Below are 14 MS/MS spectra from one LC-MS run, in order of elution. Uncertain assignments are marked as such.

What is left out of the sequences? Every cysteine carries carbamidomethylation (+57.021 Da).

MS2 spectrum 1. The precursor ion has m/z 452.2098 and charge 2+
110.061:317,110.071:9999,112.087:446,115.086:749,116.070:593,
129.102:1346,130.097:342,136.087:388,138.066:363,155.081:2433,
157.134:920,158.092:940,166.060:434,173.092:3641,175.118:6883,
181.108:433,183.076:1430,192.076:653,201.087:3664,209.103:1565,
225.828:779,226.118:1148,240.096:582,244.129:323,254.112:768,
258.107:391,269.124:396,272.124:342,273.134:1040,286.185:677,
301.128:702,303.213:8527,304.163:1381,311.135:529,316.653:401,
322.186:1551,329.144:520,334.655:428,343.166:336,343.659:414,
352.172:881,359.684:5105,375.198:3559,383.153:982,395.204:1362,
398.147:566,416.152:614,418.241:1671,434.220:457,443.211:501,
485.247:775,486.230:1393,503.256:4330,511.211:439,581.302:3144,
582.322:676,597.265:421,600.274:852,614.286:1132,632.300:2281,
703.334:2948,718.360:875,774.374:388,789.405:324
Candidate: EAAEQAER
Assignment confidence: 0.99
Modified residues: none | Protein's organism: Homo sapiens | Order not fixed by the main ion series: none
Fragment assignments: 112.087 Imm-R-17; 158.092 y1-17; 173.092 a2; 175.118 y1; 183.076 b2-18; 201.087 b2; 240.096 int EQ-18; 244.129 a3; 254.112 b3-18; 258.107 int EQ; 272.124 b3; 304.163 y2; 311.135 int AEQ-18; 316.653 y5^2; 329.144 int AEQ; 343.166 y6-18^2; 343.659 y6-17^2; 352.172 y6^2; 375.198 y3; 383.153 b4-18; 443.211 p-18^2; 485.247 y4-18; 486.230 y4-17; 503.256 y4; 511.211 b5-18; 614.286 y5-18; 632.300 y5; 703.334 y6; 774.374 y7

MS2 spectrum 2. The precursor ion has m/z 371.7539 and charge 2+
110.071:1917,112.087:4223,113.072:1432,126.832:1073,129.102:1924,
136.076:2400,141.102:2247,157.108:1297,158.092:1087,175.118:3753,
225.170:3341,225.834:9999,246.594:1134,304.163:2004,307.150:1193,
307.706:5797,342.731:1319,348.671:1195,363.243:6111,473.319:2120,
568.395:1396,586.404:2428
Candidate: unidentified

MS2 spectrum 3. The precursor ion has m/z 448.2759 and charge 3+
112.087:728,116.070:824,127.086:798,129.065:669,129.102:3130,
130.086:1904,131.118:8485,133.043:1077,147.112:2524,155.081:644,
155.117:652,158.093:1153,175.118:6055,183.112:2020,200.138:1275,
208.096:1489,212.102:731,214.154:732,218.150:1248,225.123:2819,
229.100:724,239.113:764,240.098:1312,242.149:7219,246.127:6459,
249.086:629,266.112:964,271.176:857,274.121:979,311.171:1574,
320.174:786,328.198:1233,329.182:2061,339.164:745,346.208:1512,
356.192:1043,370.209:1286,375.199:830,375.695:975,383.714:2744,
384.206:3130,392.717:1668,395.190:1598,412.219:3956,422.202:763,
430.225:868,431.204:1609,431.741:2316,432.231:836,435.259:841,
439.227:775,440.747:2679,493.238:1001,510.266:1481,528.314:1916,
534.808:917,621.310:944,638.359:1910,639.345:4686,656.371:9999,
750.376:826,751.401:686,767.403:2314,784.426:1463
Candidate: not identified

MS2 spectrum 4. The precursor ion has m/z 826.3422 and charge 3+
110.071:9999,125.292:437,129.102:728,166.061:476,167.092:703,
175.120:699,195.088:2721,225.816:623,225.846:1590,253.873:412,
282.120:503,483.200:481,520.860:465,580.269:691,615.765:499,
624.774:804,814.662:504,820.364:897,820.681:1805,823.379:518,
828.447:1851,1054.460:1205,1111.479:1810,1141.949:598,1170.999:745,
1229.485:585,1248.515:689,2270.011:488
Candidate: HGSGSGHSSSYGQHGSGSGWSSSSGR
Assignment confidence: 0.90
Modified residues: none | Protein's organism: Homo sapiens | Order not fixed by the main ion series: H1-G2, G4-G6, H7-Q13, S16-S18, G19-W20, S21-G25
Fragment assignments: 110.071 Imm-H; 167.092 a2; 175.120 y1; 195.088 b2; 282.120 b3; 483.200 b6; 580.269 y6; 615.765 y13-18^2; 624.774 y13^2; 820.681 p-17^3; 823.379 y8; 1054.460 y11; 1111.479 y12; 1229.485 b13

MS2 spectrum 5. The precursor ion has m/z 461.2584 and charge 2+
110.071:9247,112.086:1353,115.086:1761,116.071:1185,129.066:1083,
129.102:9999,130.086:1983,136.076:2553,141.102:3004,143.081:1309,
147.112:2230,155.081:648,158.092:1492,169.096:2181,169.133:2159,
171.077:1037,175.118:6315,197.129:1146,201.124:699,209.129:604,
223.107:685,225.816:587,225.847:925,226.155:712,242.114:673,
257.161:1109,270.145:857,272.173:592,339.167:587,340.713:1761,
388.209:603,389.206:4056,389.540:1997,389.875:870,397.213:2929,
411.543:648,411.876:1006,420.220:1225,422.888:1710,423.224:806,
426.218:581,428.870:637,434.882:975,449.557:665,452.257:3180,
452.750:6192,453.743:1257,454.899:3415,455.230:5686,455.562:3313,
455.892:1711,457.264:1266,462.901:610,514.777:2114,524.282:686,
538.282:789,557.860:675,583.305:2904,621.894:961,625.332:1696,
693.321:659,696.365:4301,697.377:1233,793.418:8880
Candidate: KPATSYVR
Assignment confidence: 0.90
Modified residues: none | Protein's organism: Homo sapiens | Order not fixed by the main ion series: S5-V7
Fragment assignments: 112.086 Imm-R-17; 136.076 Imm-Y; 158.092 y1-17; 175.118 y1; 209.129 b2-17; 226.155 b2; 257.161 y2-17; 270.145 int PAT; 388.209 y7-18^2; 397.213 y7^2; 420.220 y3-17; 452.257 p-18^2; 452.750 p-17^2; 524.282 y4; 625.332 y5; 696.365 y6; 793.418 y7

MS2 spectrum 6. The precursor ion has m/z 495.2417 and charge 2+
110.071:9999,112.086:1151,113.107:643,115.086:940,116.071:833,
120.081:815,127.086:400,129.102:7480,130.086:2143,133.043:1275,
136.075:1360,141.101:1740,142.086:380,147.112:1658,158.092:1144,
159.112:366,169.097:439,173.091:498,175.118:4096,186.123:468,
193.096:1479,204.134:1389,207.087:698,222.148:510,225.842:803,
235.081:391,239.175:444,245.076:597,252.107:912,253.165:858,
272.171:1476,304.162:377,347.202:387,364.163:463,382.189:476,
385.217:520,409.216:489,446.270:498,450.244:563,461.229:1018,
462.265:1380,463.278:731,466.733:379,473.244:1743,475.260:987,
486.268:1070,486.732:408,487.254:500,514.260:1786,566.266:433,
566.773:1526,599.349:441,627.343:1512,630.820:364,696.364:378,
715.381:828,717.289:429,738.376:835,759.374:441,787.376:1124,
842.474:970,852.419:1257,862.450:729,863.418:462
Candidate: HNYEGTLR
Assignment confidence: 0.65
Fragment assignments: 110.071 Imm-H; 112.086 Imm-R-17; 136.075 Imm-Y; 158.092 y1-17; 175.118 y1; 235.081 b2-17; 252.107 b2; 446.270 y4; 486.732 p-17^2; 738.376 y6; 852.419 y7

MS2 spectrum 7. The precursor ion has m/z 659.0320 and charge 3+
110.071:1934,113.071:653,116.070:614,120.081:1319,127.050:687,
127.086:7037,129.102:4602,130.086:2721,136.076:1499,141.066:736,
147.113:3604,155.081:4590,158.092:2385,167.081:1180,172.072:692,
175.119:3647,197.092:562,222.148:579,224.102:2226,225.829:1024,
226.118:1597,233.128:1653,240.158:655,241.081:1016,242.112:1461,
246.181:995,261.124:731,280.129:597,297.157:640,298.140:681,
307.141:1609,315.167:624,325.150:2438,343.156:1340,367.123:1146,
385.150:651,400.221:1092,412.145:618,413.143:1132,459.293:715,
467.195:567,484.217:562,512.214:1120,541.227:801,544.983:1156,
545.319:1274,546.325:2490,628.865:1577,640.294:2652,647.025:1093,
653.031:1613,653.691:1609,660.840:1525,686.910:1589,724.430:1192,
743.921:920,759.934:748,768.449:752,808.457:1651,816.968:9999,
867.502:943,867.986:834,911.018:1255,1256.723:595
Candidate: unassigned

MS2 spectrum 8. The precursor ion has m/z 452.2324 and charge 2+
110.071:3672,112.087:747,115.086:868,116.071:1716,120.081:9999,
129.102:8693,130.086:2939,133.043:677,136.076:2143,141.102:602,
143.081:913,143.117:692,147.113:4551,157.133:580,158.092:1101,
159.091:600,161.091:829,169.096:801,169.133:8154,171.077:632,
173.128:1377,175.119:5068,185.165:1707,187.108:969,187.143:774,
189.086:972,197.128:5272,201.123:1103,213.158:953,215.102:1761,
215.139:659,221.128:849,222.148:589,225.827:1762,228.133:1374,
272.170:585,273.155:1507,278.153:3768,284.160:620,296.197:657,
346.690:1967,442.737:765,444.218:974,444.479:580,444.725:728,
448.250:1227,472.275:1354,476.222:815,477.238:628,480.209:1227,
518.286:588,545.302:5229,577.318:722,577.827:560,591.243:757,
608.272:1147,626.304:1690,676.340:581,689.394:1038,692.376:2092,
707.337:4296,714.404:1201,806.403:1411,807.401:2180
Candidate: no confident match

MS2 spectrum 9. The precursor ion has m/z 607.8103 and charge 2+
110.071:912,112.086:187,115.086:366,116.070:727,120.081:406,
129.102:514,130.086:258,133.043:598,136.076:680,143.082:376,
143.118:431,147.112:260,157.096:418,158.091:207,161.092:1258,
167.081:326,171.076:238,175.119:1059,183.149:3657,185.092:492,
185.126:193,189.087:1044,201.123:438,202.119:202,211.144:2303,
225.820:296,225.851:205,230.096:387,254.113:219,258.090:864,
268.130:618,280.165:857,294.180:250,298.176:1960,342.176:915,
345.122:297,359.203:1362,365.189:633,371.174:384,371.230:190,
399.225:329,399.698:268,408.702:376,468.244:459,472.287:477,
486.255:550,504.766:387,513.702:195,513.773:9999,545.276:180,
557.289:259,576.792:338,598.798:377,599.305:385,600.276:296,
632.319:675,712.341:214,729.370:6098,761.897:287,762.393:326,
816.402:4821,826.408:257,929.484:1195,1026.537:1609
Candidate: SPTISHKDSSR
Assignment confidence: 0.50
Fragment assignments: 110.071 Imm-H; 112.086 Imm-R-17; 157.096 a2; 158.091 y1-17; 167.081 b2-18; 175.119 y1; 185.092 b2; 268.130 b3-18; 365.189 y6^2; 371.230 a4; 399.225 b4; 399.698 y7-18^2; 408.702 y7^2; 468.244 b5-18; 486.255 b5; 598.798 p-18^2; 599.305 p-17^2; 712.341 y6-17; 729.370 y6; 816.402 y7; 929.484 y8

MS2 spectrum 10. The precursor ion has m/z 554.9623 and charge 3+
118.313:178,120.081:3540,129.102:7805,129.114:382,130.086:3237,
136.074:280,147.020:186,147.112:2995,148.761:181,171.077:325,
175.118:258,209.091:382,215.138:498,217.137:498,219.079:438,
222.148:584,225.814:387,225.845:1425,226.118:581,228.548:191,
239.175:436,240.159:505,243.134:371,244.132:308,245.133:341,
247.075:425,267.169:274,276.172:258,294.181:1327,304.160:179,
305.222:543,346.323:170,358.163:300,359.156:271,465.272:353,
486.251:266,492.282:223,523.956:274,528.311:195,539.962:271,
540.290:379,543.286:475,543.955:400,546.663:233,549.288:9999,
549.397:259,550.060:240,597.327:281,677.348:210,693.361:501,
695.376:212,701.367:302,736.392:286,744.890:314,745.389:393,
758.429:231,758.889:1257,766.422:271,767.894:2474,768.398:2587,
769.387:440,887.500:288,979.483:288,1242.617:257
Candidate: not identified

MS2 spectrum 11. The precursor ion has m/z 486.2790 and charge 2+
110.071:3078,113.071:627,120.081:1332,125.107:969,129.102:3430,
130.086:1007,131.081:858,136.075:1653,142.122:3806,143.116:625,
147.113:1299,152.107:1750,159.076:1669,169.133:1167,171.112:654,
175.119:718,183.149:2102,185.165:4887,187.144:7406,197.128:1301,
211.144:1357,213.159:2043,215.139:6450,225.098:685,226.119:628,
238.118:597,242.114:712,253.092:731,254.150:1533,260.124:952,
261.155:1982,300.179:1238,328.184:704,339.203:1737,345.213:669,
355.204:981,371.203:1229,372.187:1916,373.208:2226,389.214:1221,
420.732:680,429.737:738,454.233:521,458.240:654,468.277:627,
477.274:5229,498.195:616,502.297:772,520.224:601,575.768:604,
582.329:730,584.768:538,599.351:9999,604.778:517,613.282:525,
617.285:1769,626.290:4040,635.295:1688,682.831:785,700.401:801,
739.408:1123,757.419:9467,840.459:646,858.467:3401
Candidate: unassigned

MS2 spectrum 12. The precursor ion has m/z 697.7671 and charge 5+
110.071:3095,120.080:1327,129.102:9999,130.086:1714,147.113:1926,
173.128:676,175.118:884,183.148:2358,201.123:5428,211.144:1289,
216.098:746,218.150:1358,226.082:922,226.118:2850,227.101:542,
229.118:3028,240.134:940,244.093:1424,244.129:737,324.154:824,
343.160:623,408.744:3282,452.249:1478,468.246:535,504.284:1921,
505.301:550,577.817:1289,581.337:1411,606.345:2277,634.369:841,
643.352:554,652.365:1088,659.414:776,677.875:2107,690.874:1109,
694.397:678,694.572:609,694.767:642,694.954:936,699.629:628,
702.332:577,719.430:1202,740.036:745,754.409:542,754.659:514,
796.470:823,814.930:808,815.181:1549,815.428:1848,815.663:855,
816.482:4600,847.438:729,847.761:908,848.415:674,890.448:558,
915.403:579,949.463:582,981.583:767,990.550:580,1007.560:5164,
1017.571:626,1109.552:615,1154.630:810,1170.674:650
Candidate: VENEAEKDLQCHAPVRLDLPPEKPLTSSLAK
Assignment confidence: 0.90
Modified residues: only the fixed ones | Protein's organism: Homo sapiens | Order not fixed by the main ion series: V1-E2, E4-D8, L9-D18, P21-K23, S27-L29
Fragment assignments: 110.071 Imm-H; 129.102 y1-18; 130.086 y1-17; 147.113 y1; 201.123 a2; 218.150 y2; 229.118 b2; 324.154 int PPE; 343.160 b3; 408.744 y8^2; 452.249 int PPEK; 505.301 y5; 581.337 int PVRLD; 606.345 y6; 634.369 y12^2; 702.332 b18^3; 719.430 y7; 740.036 b19^3; 816.482 y8; 890.448 b23^3; 915.403 b8; 1109.552 b19^2; 1170.674 y11

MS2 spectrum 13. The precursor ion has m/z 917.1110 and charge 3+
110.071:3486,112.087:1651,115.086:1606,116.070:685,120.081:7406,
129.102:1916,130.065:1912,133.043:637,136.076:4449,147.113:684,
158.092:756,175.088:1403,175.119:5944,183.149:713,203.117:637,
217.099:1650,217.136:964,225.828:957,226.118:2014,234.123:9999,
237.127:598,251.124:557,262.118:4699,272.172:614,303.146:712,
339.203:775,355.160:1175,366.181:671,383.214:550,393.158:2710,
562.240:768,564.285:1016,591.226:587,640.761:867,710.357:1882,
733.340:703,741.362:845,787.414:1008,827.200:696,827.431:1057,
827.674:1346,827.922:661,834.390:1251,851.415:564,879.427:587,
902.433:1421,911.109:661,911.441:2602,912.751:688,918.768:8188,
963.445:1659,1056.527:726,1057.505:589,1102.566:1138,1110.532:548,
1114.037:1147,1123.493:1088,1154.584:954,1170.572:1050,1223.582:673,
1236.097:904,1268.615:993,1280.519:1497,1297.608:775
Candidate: NFMIDTYRLNPQEYLTSTACRR
Assignment confidence: 0.90
Modified residues: only the fixed ones | Order not fixed by the main ion series: N1-F2, I4-N10, P11-E13, Y14-L15, T16-R21
Fragment assignments: 112.087 Imm-R-17; 120.081 Imm-F; 133.043 Imm-C(cam); 136.076 Imm-Y; 158.092 y1-17; 175.119 y1; 226.118 int PQ; 234.123 a2; 262.118 b2; 355.160 int PQE; 393.158 b3; 564.285 y9^2; 733.340 y6-17; 741.362 y12^2; 834.390 y7-17; 851.415 y7; 911.109 p-18^3; 911.441 p-17^3; 1056.527 y17-17^2; 1110.532 y9-17; 1114.037 y18-17^2; 1170.572 y19-17^2; 1236.097 y20-17^2; 1268.615 b10

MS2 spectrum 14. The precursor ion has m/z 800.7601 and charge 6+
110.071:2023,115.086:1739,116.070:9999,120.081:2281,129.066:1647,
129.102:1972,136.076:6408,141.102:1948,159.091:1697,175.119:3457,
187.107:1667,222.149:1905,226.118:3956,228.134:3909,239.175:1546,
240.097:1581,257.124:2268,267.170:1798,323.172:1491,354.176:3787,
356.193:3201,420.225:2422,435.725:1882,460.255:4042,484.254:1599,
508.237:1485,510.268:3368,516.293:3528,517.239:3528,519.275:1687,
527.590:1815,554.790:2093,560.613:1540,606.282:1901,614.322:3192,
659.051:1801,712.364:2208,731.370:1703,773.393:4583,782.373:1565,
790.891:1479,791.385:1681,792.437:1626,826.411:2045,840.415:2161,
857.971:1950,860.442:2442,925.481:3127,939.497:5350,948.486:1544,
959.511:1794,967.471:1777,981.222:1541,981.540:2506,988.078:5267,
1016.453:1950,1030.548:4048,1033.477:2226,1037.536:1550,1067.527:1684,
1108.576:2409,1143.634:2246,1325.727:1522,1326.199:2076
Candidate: none found

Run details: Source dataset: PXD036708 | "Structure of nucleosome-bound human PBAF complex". Sample: Homo sapiens. Enzymatic digestion was performed using trypsin. Fragmentation: HCD; instrument: Q Exactive.